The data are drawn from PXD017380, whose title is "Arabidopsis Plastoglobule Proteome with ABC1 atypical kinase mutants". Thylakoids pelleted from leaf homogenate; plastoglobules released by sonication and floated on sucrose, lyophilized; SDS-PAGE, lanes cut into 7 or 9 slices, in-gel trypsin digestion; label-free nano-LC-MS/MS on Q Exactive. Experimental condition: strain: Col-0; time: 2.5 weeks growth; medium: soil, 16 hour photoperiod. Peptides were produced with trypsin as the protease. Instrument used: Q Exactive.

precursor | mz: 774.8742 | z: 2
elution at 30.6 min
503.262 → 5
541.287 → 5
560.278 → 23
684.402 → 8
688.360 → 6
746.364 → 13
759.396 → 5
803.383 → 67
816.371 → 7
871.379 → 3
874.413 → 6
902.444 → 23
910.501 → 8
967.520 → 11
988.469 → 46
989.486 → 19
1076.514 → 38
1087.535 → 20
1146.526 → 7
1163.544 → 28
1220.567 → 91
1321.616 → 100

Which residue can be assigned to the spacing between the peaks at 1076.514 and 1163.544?
Gap 87.030: serine (S), residue mass 87.032.

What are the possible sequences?
1. NLTGSSSVGWGGGVDR 0.99

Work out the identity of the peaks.
* 1321.616 = y14
* 1220.567 = y13
* 803.383 = b9
* 1076.514 = y11
* 1163.544 = y12
* 902.444 = y9
* 560.278 = b6
* 989.486 = b10
* 746.364 = b8
* 1146.526 = y12-NH3
* 503.262 = y5

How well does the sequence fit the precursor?
Calculation gives m/z 774.8737, hence an error of +0.7 ppm.

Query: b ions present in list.
b6, b8, b9 and b10.

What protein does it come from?
Putative transferase At4g12130, mitochondrial (At4g12130, Q8L733), residues 176 to 191; it is shared, with other genes numbering 1.

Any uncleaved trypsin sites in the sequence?
The peptide contains none.